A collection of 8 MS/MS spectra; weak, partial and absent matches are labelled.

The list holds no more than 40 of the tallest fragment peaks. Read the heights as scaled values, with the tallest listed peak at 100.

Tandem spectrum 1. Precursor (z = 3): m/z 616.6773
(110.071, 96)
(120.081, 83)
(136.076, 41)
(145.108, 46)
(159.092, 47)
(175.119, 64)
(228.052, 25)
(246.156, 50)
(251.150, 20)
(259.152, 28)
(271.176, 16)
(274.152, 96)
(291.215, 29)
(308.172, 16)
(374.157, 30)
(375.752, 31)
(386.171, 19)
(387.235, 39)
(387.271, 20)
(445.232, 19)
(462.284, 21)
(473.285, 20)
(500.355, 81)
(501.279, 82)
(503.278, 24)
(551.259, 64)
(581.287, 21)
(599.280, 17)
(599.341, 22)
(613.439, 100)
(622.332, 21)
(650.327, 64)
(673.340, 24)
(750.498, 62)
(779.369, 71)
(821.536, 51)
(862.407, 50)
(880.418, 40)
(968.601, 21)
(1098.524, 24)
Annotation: 175.119: y1 +R, 387.271: y3 +VL, 500.355: y4 +I, 613.439: y5 +L, 750.498: y6 +H, 375.752: y6^2+, 821.536: y7 +A, 968.601: y8 +F, 308.172: b1 +(+144.10)-Y, 551.259: b4 +EGG, 650.327: b5 +V, 779.369: b6 +E, 880.418: b7 +T, 1098.524: b9 +FA, 271.176: y2-17, 862.407: b7-18, 622.332: a5, 251.150: int HL, 110.071: H immonium, 120.081: F immonium, 136.076: Y immonium, 145.108: tag ion
Proposed peptide: (+144.10)-YEGGVETFAHLIVLR - 99%
Backbone bonds with an ion: 11 of 14

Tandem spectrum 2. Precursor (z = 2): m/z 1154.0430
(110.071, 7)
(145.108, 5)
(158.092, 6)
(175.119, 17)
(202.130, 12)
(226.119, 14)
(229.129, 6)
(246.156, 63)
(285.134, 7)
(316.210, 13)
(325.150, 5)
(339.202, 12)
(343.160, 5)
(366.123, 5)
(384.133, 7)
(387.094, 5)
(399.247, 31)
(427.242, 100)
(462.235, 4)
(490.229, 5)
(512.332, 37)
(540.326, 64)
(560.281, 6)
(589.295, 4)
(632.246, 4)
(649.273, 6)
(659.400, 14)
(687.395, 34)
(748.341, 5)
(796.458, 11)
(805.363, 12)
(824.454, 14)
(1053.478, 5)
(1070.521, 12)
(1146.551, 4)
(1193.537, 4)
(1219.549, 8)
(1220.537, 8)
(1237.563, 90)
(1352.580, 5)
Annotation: 175.119: y1 +R, 246.156: y2 +A, 649.273: y5 +QC(+57.02)D, 748.341: y6 +V, 1053.478: y9 +GTF, 1237.563: y11 +PS, 1352.580: y12 +D, 202.130: b1 +(+144.10)-G, 427.242: b3 +PQ, 540.326: b4 +L, 687.395: b5 +F, 824.454: b6 +H, 1070.521: b8 +MD, 158.092: y1-17, 229.129: y2-17, 632.246: y5-17, 1219.549: y11-18, 1220.537: y11-17, 399.247: a3, 512.332: a4, 659.400: a5, 796.458: a6, 226.119: int PQ, 285.134: int FH, 339.202: int PQL, 343.160: int PSGT, 384.133: int HMD, 490.229: int PSGTF, 589.295: int PSGTFV, 110.071: H immonium, 145.108: tag ion
Proposed peptide: (+144.10)-GPQLFHMDPSGTFVQC(+57.02)DAR - 99%
Backbone bonds with an ion: 12 of 18

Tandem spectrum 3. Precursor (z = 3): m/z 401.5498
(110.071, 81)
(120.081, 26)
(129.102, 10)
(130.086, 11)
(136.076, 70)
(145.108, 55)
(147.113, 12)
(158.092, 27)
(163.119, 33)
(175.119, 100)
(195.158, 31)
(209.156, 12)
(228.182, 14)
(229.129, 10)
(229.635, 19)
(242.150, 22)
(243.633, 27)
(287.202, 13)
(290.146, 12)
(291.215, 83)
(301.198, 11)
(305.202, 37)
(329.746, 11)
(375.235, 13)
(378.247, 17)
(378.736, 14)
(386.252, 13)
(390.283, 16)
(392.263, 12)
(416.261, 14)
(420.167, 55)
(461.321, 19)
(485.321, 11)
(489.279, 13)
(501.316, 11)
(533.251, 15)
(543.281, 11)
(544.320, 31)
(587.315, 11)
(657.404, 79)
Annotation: 175.119: y1 +R, 290.146: y2 +D, 209.156: b1^2+ +(+144.10)-K(+144.10), 158.092: y1-17, 120.081: F immonium, 136.076: Y immonium, 145.108: tag ion
Proposed peptide: (+144.10)-K(+144.10)GYFEDR - 95%
Backbone bonds with an ion: 3 of 6

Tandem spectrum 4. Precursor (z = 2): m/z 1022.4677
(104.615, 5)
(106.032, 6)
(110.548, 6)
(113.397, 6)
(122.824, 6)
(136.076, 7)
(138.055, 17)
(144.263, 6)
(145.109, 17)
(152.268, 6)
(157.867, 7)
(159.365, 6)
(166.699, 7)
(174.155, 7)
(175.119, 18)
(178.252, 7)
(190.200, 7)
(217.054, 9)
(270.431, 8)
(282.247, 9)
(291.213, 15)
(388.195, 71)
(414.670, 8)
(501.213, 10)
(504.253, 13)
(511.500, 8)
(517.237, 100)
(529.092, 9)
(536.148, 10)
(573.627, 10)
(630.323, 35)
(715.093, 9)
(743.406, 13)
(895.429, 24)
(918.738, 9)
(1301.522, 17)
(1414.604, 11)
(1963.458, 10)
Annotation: 175.119: y1 +R, 504.253: y5, 895.429: y8 +EVY, 1301.522: y11 +C(+57.02)MD, 1414.604: y12 +I, 388.195: b3 +(+144.10)-AGD, 517.237: b4 +E, 630.323: b5 +I, 743.406: b6 +I, 536.148: int C(+57.02)MDE, 136.076: Y immonium, 145.109: tag ion
Proposed peptide: (+144.10)-AGDEIIC(+57.02)MDEVYGGTNR - 90%
Backbone bonds with an ion: 7 of 16

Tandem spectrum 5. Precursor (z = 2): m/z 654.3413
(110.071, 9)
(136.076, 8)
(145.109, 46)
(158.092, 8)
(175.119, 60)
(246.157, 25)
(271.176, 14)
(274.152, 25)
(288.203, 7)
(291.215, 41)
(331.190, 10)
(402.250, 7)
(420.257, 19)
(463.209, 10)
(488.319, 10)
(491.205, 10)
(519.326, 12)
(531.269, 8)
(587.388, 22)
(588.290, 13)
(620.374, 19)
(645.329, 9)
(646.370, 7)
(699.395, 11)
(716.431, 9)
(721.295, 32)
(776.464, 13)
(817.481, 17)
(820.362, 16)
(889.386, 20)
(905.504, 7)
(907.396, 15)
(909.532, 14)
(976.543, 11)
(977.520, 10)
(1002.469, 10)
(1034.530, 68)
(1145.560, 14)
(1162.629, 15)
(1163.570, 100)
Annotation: 175.119: y1 +R, 288.203: y2 +L, 488.319: y4 +SL, 587.388: y5 +V, 716.431: y6 +E, 817.481: y7 +T, 1034.530: y9 +GC(+57.02), 274.152: b1 +(+144.10)-E, 491.205: b3 +GC(+57.02), 721.295: b5 +TE, 820.362: b6 +V, 907.396: b7 +S, 158.092: y1-17, 271.176: y2-17, 889.386: b7-18, 1002.469: b8-18, 246.157: a1, 463.209: a3, 145.109: tag ion
Proposed peptide: (+144.10)-EGC(+57.02)TEVSLLR - 99%
Backbone bonds with an ion: 8 of 9

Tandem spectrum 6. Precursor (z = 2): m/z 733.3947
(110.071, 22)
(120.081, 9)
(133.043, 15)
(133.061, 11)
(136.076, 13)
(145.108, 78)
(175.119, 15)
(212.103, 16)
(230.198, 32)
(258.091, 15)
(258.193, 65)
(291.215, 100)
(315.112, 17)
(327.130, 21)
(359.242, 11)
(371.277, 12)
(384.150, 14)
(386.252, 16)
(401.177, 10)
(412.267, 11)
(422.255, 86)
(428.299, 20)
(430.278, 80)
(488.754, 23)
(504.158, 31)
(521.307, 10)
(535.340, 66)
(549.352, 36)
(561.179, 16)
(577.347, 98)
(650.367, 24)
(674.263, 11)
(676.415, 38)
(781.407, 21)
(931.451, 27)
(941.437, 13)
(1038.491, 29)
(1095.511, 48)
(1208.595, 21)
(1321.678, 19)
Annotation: 291.215: y1 +K(+144.10), 422.255: y2 +M, 535.340: y3 +I, 650.367: y4 +D, 781.407: y5 +M, 941.437: y6 +C(+57.02), 1038.491: y7 +P, 1095.511: y8 +G, 1208.595: y9 +L, 258.193: b1 +(+144.10)-L, 371.277: b2 +L, 428.299: b3 +G, 931.451: b7, 230.198: a1, 258.091: int PC(+57.02), 315.112: int GPC(+57.02), 504.158: int PC(+57.02)MD, 133.043: C(cam) immonium, 145.108: tag ion
Proposed peptide: (+144.10)-LLGPC(+57.02)MDIMK(+144.10) - 99%
Backbone bonds with an ion: 9 of 9

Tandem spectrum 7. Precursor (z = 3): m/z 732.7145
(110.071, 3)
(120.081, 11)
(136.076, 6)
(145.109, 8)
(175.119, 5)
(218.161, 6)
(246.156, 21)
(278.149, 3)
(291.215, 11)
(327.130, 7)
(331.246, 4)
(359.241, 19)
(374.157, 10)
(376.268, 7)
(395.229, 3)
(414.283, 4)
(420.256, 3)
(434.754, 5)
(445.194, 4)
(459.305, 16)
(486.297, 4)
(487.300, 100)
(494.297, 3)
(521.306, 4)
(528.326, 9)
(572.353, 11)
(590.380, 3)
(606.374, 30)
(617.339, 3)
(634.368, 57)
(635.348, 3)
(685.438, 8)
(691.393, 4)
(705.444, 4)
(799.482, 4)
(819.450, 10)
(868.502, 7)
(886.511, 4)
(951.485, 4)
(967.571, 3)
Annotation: 175.119: y1 +R, 246.156: y2 +A, 617.339: y6, 120.081: F immonium, 145.109: tag ion
Proposed peptide: (+144.10)-LGNDFMGITLASSQAVSNAR - 60%; another sequence or form - 40%

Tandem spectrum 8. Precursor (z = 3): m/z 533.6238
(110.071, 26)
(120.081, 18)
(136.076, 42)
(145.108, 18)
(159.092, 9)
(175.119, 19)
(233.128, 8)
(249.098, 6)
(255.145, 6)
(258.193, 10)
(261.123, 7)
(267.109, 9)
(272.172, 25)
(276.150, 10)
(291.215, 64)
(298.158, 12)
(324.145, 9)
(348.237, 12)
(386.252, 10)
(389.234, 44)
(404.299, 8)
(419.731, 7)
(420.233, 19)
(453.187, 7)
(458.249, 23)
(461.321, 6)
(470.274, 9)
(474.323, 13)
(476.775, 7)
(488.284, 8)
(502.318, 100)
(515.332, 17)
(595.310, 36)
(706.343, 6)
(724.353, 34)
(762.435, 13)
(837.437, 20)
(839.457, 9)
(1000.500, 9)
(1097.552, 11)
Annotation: 175.119: y1 +R, 272.172: y2 +P, 458.249: y3 +W, 595.310: y4 +H, 298.158: y4^2+, 724.353: y5 +E, 837.437: y6 +I, 1000.500: y7 +Y, 1097.552: y8 +P, 276.150: b1 +(+144.10)-M, 389.234: b2 +L, 502.318: b3 +I, 762.435: b5 +PY, 255.145: y2-17, 706.343: y5-18, 474.323: a3, 233.128: int PY-28, 249.098: int EH-18, 261.123: int PY, 267.109: int EH, 324.145: int HW, 453.187: int EHW, 110.071: H immonium, 136.076: Y immonium, 159.092: W immonium, 145.108: tag ion
Proposed peptide: (+144.10)-MLIPYIEHWPR - 99%
Backbone bonds with an ion: 10 of 10

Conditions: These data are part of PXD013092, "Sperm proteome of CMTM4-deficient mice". Sample species: Mus musculus. Sample details: material: sperm; itraq mix: Cmtm4 knockout and wild type. The digesting enzyme was trypsin. Analysis was carried out on Q Exactive.